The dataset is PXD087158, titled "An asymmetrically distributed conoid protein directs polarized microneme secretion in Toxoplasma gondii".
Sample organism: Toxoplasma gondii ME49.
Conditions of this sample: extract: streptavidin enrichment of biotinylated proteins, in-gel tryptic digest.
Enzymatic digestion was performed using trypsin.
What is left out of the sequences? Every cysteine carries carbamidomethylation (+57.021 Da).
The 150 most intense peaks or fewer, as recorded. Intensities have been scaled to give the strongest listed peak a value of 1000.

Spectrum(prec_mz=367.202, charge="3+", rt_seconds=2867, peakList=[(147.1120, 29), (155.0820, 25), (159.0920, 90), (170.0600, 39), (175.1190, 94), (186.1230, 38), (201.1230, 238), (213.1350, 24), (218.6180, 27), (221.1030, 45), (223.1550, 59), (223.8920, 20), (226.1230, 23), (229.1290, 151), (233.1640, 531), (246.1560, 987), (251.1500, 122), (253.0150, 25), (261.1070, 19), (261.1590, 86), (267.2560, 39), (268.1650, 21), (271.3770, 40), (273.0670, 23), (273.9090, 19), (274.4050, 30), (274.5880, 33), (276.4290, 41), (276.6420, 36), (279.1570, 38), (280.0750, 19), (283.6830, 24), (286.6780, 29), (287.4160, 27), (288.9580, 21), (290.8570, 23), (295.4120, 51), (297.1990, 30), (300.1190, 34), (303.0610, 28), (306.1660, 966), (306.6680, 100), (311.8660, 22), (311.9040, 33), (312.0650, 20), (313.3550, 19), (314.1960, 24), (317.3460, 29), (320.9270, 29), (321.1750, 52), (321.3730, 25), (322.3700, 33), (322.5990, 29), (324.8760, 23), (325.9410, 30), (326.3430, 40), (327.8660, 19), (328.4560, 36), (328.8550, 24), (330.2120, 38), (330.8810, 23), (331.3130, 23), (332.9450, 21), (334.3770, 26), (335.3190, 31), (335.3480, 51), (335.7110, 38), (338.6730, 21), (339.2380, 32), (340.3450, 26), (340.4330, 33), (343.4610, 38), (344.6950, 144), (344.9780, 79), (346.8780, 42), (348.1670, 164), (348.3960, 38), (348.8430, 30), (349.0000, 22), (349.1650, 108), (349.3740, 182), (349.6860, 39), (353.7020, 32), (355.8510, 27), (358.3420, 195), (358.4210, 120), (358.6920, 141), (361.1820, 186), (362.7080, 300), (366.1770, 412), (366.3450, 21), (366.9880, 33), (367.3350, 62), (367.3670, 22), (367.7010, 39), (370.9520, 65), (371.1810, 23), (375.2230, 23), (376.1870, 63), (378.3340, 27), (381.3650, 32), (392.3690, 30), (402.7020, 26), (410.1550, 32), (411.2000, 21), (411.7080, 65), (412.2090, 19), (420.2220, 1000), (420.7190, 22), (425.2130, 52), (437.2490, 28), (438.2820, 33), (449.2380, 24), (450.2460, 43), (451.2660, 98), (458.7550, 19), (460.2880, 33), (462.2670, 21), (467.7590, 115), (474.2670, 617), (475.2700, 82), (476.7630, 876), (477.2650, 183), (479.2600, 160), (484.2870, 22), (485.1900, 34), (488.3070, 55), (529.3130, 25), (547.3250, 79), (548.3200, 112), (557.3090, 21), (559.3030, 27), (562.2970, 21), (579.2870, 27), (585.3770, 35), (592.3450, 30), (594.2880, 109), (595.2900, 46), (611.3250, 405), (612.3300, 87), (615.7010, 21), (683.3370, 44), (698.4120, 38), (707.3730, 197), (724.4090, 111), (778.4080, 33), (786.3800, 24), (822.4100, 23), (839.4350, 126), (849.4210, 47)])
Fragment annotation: 420.2220 = y7 2+; 246.1560 = y2; 306.1660 = y5 2+; 476.7630 = y8 2+; 474.2670 = y4; 233.1640 = a2; 366.1770 = int(DLH); 611.3250 = y5; 362.7080 = y6 2+; 361.1820 = y3; 477.2650 = y8 2+ isotope; 479.2600 = int(LDLH); 229.1290 = y2-NH3; 839.4350 = y7; 251.1500 = int(LH); 467.7590 = y8-H2O 2+; 724.4090 = y6; 306.6680 = y5 2+ isotope; 175.1190 = y1; 612.3300 = y5 isotope; 261.1590 = b2; 475.2700 = y4 isotope; 411.7080 = y7-NH3 2+; 376.1870 = b3; 223.1550 = int(LH-CO); 353.7020 = y6-H2O 2+; 822.4100 = y7-NH3; 412.2090 = y7-NH3 2+ isotope
Rank 1: FLDLHLDAR 0.99
Modified residues: none
Calculated mass: 1098.5822 Da
Protein's organism: Toxoplasma gondii
Order not fixed by the main ion series: none